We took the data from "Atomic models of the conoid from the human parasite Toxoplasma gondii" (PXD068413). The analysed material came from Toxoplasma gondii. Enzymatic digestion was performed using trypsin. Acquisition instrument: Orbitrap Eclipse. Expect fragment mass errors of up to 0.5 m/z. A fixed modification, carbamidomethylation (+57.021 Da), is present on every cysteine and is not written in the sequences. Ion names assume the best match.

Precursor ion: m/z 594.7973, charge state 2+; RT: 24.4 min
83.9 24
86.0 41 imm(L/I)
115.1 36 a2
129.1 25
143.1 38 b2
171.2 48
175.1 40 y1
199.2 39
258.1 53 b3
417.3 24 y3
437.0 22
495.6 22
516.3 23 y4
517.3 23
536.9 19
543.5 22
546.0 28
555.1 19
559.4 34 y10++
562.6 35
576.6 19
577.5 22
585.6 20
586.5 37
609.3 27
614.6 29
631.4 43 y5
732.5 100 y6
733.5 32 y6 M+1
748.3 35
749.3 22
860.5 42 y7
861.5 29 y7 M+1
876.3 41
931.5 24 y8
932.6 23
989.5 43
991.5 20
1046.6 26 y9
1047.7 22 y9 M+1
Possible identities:
1. AADAQTDVLER (99%)
Mods: none | Molecular formula: C48H81N15O20 | Theoretical neutral mass: 1187.5782 Da | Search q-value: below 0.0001 | Protein's organism: Toxoplasma gondii | Measured neutral mass: 1187.580 Da | Residues the ladder does not order: L9-E10